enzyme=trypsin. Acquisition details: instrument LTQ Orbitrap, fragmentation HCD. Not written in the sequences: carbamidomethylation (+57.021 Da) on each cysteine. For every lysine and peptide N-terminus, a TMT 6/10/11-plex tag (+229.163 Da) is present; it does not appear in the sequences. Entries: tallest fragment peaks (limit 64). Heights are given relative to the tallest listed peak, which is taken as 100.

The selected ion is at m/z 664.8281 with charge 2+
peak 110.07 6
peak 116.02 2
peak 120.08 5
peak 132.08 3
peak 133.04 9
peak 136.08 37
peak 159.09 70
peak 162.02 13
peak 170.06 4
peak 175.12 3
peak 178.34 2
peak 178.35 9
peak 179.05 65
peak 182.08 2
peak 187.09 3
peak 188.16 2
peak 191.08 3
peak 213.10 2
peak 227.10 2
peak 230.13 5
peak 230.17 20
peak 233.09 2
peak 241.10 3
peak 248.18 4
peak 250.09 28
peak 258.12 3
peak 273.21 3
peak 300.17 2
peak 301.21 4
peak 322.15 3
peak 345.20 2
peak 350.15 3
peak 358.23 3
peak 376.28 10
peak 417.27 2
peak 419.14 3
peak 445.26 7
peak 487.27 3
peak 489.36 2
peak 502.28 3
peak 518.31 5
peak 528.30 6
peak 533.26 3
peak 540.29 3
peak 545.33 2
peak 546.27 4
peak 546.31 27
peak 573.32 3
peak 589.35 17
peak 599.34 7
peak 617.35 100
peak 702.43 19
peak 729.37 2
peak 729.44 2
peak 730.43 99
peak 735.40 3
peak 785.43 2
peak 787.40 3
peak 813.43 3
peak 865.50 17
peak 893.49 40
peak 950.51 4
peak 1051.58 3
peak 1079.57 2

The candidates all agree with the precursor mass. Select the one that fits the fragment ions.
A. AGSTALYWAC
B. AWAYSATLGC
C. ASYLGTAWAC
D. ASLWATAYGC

Option A. Per candidate, the matched b and y ions number 10 for A, 2 for B, 5 for C and 2 for D.

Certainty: 0.99
Ions assigned:
617.35	b5
730.43	b6
159.09	W immonium
179.05	y1
893.49	b7
136.08	Y immonium
250.09	y2
546.31	b4
230.17	whole tag
702.43	a6
589.35	a5
865.50	a7
133.04	C(cam) immonium
599.34	b5-H2O
445.26	b3
528.30	b4-H2O
518.31	a4
230.13	internal WA-CO
301.21	b1
322.15	internal YW-CO
358.23	b2
258.12	internal WA
350.15	internal YW
273.21	a1
1051.58	a8
417.27	a3
1079.57	b8